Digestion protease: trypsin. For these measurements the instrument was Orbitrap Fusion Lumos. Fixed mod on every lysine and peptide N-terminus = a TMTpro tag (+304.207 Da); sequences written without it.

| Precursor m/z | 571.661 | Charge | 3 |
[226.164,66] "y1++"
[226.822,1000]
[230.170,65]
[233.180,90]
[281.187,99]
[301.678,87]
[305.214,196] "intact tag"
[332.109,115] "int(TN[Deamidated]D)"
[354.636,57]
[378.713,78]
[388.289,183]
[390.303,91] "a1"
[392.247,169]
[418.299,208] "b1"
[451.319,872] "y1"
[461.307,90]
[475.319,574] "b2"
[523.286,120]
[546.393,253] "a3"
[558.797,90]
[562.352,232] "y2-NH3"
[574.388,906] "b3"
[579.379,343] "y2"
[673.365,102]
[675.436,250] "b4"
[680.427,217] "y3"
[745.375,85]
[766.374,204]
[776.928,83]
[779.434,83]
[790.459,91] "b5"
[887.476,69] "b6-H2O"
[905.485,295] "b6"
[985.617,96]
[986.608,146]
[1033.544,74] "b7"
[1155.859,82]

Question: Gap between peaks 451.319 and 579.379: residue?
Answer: Gap 128.060: glutamine (Q), residue mass 128.059.

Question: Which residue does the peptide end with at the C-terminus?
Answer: Lysine, written K.

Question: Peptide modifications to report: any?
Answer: Yes, the peptide carries deamidation on N5.

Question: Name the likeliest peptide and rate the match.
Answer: LGVTN[Deamidated]DQTQK
Certainty: near certain
Other possibilities: n/a